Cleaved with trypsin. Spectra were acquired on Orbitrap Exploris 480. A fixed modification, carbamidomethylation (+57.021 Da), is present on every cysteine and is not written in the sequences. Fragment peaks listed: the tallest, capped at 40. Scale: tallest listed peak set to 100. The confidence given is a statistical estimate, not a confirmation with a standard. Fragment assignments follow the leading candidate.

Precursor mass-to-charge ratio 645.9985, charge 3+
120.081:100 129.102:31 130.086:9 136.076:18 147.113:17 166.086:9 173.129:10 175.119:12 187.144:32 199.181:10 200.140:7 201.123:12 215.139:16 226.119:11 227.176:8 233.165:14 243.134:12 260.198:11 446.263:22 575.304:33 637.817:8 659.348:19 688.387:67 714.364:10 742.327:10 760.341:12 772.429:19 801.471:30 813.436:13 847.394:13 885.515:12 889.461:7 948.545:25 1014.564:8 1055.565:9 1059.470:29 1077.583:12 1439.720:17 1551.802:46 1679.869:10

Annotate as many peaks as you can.
immonium F 120.081
y1-18 129.102
y1-17 130.086
y1 147.113
a2 187.144
internal LL-28 199.181
b2 215.139
internal LL 227.176
internal LE 243.134
y2 260.198
y4 446.263
y5 575.304
y6 688.387
b7-18 742.327
b7 760.341
y7 801.471
y8 948.545
y9 1077.583

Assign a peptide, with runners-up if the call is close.
TLEDVDSVEFLLEGELK (confidence 0.99)

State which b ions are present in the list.
b2 and b7.

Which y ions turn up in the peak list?
y1, y2, y4, y5, y6, y7, y8 and y9.

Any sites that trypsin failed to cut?
No, none.

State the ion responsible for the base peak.
m/z 120.081 represents immonium F, namely the immonium ion of phenylalanine.